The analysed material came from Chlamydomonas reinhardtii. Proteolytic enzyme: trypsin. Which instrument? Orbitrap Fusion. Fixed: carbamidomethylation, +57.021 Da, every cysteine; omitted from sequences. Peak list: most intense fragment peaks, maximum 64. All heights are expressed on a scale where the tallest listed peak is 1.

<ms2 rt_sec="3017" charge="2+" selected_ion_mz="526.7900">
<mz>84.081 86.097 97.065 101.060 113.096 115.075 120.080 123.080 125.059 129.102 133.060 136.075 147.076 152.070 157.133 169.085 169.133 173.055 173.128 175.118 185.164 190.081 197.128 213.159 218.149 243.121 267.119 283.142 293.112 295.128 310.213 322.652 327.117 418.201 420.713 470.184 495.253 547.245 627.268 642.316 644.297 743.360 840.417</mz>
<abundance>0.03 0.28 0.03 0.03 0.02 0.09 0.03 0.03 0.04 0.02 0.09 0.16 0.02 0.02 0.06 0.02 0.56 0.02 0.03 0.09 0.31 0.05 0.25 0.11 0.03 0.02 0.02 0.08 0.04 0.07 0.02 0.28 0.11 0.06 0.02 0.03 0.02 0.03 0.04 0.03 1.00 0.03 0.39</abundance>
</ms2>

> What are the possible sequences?
VLPVPEQDR
Confidence: 0.99

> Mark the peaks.
86.097 [Imm-L/I], 169.133 [internal PV-CO], 175.118 [y1], 185.164 [a2], 197.128 [internal PV], 213.159 [b2], 310.213 [b3], 322.652 [y5++], 418.201 [y3], 420.713 [y7++], 470.184 [internal PEQD], 547.245 [y4], 627.268 [y5-NH3], 644.297 [y5], 743.360 [y6], 840.417 [y7]

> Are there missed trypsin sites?
Zero.